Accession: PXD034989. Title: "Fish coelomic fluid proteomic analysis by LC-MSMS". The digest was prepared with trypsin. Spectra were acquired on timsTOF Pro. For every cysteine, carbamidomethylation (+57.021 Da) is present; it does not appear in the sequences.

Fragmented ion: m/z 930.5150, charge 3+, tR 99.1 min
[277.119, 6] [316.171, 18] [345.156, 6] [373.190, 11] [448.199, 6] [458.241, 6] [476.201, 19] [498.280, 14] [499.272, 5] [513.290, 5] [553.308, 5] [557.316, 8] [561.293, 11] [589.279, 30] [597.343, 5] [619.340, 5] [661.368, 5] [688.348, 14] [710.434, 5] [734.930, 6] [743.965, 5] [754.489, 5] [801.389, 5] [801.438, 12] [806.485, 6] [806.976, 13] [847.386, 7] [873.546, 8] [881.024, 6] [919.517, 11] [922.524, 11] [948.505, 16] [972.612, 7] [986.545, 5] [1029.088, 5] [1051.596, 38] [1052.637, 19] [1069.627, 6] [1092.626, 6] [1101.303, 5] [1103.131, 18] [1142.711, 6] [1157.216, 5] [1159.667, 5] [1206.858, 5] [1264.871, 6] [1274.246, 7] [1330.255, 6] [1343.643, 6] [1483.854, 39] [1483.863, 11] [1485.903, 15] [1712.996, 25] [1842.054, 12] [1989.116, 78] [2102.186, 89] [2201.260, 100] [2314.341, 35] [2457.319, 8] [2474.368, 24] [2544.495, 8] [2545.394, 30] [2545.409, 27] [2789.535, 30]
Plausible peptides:
1) MLACIVLFETKPPM(+15.99)GLVTTLANILK: 0.99
Explained intensity: 70%
Bond coverage: 13 of 24
Measured neutral mass: 2788.523 Da
Fragment ions:
y8 873.546
y9 972.612
y11 1142.711
y14 1483.854
y15++ 806.485
y16 1712.996
y17 1842.054
y18 1989.116
y19 2102.186
y19++ 1051.596
y20 2201.260
y21 2314.341
y22 2474.368
y23 2545.409
b3 316.171
b4 476.201
b5 589.279
b6 688.348
b7 801.438
b8 948.505
y7-H2O 754.489
y18-NH3++ 986.545
y20-NH3++ 1092.626
y22-NH3 2457.319
p 2789.535
int. FE 277.119
int. LAC 345.156
int. CIV 373.190
int. LACI 458.241